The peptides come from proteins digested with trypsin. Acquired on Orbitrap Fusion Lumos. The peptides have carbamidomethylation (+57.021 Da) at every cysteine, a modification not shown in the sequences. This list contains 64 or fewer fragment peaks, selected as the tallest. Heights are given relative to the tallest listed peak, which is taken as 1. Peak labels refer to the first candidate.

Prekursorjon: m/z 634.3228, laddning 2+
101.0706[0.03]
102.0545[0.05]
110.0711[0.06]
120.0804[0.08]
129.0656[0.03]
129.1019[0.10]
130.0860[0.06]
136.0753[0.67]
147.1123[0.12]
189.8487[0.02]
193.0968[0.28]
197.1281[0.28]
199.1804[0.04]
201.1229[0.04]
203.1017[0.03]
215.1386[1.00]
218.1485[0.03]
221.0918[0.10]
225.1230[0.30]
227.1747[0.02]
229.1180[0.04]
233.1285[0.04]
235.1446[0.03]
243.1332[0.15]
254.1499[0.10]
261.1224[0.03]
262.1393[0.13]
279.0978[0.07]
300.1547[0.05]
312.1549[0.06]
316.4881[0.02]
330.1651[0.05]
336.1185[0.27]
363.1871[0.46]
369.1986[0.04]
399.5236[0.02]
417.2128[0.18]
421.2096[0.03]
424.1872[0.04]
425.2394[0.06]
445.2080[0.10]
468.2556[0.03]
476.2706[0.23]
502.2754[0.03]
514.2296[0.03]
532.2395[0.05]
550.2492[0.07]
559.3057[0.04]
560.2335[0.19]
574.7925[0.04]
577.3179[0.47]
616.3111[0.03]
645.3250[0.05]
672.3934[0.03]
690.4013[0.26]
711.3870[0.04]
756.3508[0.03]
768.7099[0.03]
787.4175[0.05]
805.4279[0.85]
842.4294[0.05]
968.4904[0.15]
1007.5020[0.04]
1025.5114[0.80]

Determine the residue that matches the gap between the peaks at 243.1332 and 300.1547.
Observed 57.0215, residue mass 57.0215, matched to glycine (G).

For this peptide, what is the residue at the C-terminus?
Lysine (K)

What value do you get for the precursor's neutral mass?
M = (m/z − 1.00728) × 2 = 1266.631 Da.

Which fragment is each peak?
{"y1 +K": 147.1123, "y2 +D": 262.1393, "y3 +T": 363.1871, "y4 +I": 476.2706, "y5 +T": 577.3179, "y6 +I": 690.4013, "y7 +D": 805.4279, "y8 +Y": 968.4904, "y9 +G": 1025.5114, "b2 +EL": 243.1332, "b3 +G": 300.1547, "y1-H2O": 129.1019, "y1-NH3": 130.0860, "y5-H2O": 559.3057, "y6-H2O": 672.3934, "y7-H2O": 787.4175, "y9-H2O": 1007.5020, "b2-H2O": 225.1230, "b4-H2O": 445.2080, "b5-H2O": 560.2335, "a1": 102.0545, "a2": 215.1386, "GY-CO internal": 193.0968, "DI-CO internal": 201.1229, "GY internal": 221.0918, "DI internal": 229.1180, "YD internal": 279.0978, "DIT-H2O internal": 312.1549, "DIT internal": 330.1651, "GYD internal": 336.1185, "immonium Y": 136.0753}

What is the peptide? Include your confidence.
1. ELGYDITITDK: 0.99